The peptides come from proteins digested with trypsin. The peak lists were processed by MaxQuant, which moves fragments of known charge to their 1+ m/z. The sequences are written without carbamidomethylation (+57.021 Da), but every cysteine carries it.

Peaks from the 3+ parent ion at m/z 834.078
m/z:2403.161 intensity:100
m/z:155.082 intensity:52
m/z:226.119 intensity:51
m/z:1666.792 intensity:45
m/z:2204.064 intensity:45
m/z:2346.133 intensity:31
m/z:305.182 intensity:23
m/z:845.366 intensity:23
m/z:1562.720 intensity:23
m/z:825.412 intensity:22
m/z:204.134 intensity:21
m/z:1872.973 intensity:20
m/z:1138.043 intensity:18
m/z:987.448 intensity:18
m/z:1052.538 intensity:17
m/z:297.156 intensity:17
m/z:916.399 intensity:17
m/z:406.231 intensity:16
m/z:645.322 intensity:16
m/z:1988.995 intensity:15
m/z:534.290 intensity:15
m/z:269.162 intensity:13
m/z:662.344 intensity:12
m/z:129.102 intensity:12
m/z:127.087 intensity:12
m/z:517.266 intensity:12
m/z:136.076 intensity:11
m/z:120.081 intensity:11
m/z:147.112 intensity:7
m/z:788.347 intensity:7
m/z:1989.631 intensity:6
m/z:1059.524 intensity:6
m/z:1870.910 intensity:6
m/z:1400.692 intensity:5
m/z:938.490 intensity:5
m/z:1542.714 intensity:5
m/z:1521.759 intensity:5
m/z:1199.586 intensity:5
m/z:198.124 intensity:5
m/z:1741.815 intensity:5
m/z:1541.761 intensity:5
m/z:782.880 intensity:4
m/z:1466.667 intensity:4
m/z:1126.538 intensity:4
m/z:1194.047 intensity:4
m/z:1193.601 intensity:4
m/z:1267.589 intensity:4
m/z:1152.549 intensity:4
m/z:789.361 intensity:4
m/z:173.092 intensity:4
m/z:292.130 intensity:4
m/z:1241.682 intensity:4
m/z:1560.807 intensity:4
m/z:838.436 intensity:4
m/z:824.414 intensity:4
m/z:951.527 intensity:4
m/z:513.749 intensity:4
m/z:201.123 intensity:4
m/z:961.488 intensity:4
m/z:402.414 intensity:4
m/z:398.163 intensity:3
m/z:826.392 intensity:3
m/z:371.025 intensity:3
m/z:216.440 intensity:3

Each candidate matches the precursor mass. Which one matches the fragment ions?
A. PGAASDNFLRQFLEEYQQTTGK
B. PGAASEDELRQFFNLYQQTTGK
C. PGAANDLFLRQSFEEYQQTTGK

Answer: B
The b and y ion matches total 14 for A, 19 for B and 14 for C.

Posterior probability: 99%
Matched peaks: 120.081 [imm. F]; 127.087 [a2]; 129.102 [y1-H2O]; 136.076 [imm. Y]; 147.112 [y1]; 155.082 [b2]; 198.124 [a3]; 204.134 [y2]; 226.119 [b3]; 269.162 [a4]; 292.130 [int(YQ)]; 297.156 [b4]; 305.182 [y3]; 406.231 [y4]; 513.749 [b10 2+]; 517.266 [y5-NH3]; 534.290 [y5]; 645.322 [y6-NH3]; 662.344 [y6]; 825.412 [y7]; 938.490 [y8]; 1052.538 [y9]; 1138.043 [y19 2+]; 1562.720 [b14]; 1872.973 [y15]; 2204.064 [y18]; 2346.133 [y20]; 2403.161 [y21]